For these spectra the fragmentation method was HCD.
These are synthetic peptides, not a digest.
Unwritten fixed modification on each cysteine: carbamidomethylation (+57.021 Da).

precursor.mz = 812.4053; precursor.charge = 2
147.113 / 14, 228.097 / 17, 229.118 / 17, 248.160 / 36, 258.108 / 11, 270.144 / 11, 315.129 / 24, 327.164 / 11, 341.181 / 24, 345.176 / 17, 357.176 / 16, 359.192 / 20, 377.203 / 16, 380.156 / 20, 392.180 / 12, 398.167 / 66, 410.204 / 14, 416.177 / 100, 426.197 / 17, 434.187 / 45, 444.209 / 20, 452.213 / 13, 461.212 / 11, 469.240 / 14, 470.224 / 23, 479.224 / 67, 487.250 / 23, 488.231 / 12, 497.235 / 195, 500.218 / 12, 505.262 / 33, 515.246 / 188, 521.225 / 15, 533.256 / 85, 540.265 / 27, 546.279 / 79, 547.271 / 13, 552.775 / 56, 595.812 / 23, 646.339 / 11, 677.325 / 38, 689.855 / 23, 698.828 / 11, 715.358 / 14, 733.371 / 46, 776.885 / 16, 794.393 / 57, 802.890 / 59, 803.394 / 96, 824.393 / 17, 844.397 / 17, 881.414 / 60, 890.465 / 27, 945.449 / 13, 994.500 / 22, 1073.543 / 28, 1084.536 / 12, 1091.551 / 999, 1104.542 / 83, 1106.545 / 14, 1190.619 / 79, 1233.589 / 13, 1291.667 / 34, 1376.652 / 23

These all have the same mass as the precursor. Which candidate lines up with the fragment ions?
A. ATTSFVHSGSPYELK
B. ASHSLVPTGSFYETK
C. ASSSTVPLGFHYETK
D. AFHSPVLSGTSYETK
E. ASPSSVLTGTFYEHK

Option C: ASSSTVPLGFHYETK. b and y ion matches: 3 for A, 10 for B, 21 for C, 7 for D and 5 for E.

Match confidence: very high
Marked peaks: 147.113 y1; 228.097 b3-H2O; 248.160 y2; 315.129 b4-H2O; 359.192 y3-H2O; 377.203 y3; 416.177 b5-H2O; 434.187 b5; 505.262 a6; 515.246 b6-H2O; 533.256 b6; 540.265 y4; 546.279 y9^2+; 595.812 y10^2+; 646.339 y11^2+; 677.325 y5; 689.855 y12^2+; 715.358 internal-PLGFHY; 733.371 y13^2+; 776.885 y14^2+; 803.394 prec-H2O^2+; 824.393 y6; 881.414 y7; 994.500 y8; 1073.543 y9-H2O; 1084.536 b11; 1091.551 y9; 1190.619 y10; 1291.667 y11; 1376.652 b13